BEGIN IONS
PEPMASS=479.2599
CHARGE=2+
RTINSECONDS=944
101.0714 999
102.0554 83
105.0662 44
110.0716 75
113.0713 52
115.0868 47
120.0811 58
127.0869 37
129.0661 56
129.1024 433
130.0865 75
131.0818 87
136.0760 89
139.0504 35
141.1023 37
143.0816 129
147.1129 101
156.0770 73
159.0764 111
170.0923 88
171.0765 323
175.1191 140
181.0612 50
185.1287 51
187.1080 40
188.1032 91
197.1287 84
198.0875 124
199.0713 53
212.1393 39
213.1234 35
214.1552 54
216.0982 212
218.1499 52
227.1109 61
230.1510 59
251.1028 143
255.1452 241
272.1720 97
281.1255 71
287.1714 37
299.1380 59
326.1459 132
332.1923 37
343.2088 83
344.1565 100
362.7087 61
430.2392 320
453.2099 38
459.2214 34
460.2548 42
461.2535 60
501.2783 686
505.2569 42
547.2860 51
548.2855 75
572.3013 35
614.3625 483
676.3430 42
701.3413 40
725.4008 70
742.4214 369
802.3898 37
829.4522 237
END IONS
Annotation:
- a1, 101.0714
- y5, 501.2783
- y6, 614.3625
- y7, 742.4214
- y4, 430.2392
- y2-NH3, 255.1452
- y8, 829.4522
- b2, 216.0982
- y1, 175.1191
- b3-H2O, 326.1459
- b2-H2O, 198.0875
- AS internal, 159.0764
- b3, 344.1565
- y2, 272.1720
- a2, 188.1032
- AS-CO internal, 131.0818
- y3, 343.2088
- y7-NH3, 725.4008
- y7-H2O^2, 362.7087
- b1, 129.0661
- IA internal, 185.1287
Top candidate: [Carbamidomethyl]-ASQIASAPR
Probability correct: 0.85
Mods: carbamidomethylation on the N-terminus
Species: Chlorella vulgaris
Order not shown by the fragments: none

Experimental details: The sample analysed here came from Chlorella vulgaris. Pellets bead-homogenised in TRIS/NaCl/TCEP buffer with CHAPS rinse; acetone precipitation, TCEP reduction, iodoacetamide alkylation, trypsin digestion, C18 stage-tip desalting; nano-LC reversed-phase C18 245 min gradient on Q Exactive, DDA Top10 HCD, label-free. The sample: material: whole cells; treatment: spark discharge; extract: pellet; time: directly processed. The peptides result from digestion with trypsin. How were the spectra acquired? On Q Exactive, using HCD.